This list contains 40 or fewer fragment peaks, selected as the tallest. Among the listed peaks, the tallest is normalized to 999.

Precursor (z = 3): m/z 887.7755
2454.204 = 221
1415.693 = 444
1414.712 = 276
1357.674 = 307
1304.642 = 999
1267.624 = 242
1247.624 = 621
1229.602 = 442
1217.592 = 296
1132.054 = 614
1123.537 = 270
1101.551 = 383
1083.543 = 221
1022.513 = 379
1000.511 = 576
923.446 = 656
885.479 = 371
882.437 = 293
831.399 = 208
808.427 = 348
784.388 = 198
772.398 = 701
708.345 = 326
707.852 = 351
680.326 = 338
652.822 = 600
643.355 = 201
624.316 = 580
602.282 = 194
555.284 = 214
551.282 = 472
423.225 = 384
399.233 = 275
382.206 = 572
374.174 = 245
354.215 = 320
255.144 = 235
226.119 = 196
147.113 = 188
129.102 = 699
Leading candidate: KVGNPFELDTQQGPQVDKEQFEK (confidence 0.99)
PTMs: none; Precursor error: -1.3 ppm; Bonds covered: 17 of 22; From protein: Aldehyde dehydrogenase X, mitochondrial (Aldh1b1, Q66HF8); Position in protein: 349-371; Neutral mass: 2660.305 Da; Residues whose order the peaks leave open: K1-V2, G3-N4, P5-F6, P14-Q15, F21-E22
Fragment annotation:
2454.204 = 221 ?
1415.693 = 444 y12-17
1414.712 = 276 b13
1357.674 = 307 b12
1304.642 = 999 y11
1267.624 = 242 ?
1247.624 = 621 y10
1229.602 = 442 b11
1217.592 = 296 y21^2+
1132.054 = 614 y19^2+
1123.537 = 270 y19-17^2+
1101.551 = 383 b10
1083.543 = 221 b10-18
1022.513 = 379 y8
1000.511 = 576 b9
923.446 = 656 y7
885.479 = 371 b8
882.437 = 293 ?
831.399 = 208 y14^2+
808.427 = 348 y6
784.388 = 198 ?
772.398 = 701 b7
708.345 = 326 y12-17^2+
707.852 = 351 b13^2+
680.326 = 338 y5
652.822 = 600 y11^2+
643.355 = 201 b6
624.316 = 580 y10^2+
602.282 = 194 int. PFELD
555.284 = 214 ?
551.282 = 472 y4
423.225 = 384 y3
399.233 = 275 b4
382.206 = 572 b4-17
374.174 = 245 ?
354.215 = 320 ?
255.144 = 235 ?
226.119 = 196 int. PQ
147.113 = 188 y1
129.102 = 699 y1-18

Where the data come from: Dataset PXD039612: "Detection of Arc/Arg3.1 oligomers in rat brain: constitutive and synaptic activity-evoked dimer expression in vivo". Sample species: Rattus norvegicus. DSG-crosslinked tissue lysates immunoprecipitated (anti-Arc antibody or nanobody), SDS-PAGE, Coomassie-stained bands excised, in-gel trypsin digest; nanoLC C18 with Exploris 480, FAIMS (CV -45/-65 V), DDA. The proteins underwent trypsin digestion. MS/MS on Orbitrap Exploris 480, fragmentation by HCD.